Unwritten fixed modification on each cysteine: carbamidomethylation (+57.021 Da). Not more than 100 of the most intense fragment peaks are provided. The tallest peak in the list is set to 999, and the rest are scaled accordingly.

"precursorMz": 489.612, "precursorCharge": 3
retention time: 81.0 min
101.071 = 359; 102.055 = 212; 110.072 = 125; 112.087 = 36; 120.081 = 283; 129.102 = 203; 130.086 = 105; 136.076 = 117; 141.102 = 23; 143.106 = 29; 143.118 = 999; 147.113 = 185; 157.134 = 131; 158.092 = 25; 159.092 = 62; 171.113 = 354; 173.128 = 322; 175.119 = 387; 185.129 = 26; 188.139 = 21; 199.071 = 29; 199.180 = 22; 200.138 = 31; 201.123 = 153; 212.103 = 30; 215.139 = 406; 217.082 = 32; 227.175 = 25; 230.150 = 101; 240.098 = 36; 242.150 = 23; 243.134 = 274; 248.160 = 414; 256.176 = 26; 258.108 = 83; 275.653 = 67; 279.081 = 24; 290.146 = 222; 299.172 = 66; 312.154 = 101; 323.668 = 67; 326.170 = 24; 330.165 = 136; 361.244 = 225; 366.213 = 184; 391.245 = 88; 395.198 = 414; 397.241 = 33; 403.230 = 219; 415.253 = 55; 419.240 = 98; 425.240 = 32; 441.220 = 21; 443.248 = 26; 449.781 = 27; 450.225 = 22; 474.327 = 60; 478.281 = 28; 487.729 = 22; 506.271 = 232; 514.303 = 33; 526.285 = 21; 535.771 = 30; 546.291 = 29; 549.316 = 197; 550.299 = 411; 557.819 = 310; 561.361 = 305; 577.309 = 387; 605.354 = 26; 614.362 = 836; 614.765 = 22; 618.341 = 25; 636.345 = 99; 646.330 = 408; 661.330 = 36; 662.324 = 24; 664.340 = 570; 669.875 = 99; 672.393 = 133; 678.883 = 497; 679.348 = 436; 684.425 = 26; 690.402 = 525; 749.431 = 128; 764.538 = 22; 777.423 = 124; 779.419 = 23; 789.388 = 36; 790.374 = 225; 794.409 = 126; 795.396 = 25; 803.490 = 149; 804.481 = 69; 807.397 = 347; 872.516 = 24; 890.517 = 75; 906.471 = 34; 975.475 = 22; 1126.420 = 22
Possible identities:
1) RVYSASLESLLTK	0.99
PTMs: none
Chemical formula: C65H111N17O21
Theoretical neutral mass: 1465.8140 Da
Bonds covered: 11 of 12
Organism: Mus musculus
Precursor neutral mass: 1465.814 Da
Cleavage: one end was not made by the enzyme
Order taken from the database: R1-V2
What each peak is: Imm-E (102.06), Imm-R-NH3 (112.09), b(2)-NH3^2 (120.08), y(1)-H2O (129.10), y(1)-NH3 (130.09), Imm-Y (136.08), y(1) (147.11), y(2)-H2O (230.15), y(2) (248.16), b(2) (256.18), int. SLE-H2O (312.15), b(6)-H2O^2 (323.67), int. SLE (330.17), y(3) (361.24), a(3) (391.25), int. SLLT (415.25), b(3) (419.24), int. LESL (443.25), y(4) (474.33), b(4) (506.27), a(5) (549.32), y(5) (561.36), b(5) (577.31), a(6) (636.35), b(6)-H2O (646.33), b(6) (664.34), y(6)-H2O (672.39), y(6) (690.40), a(7) (749.43), b(7) (777.42), y(7) (803.49), y(8)-H2O (872.52), y(8) (890.52), b(8) (906.47)

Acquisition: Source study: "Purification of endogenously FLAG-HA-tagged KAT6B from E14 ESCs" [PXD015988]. In terms of species, the sample is from Mus musculus. Recorded for this sample: strain: E14 embryonic stem cells; material: nuclear extract; genotype: endogenous N-terminal FLAG-HA-tagged Kat6b; treatment: FLAG affinity purification, bait KAT6B; extract: anti-FLAG pull-down eluate, in-gel trypsin digest. Peptides were generated by digestion with trypsin. Tandem mass spectra were obtained on Orbitrap Fusion Lumos by means of HCD fragmentation.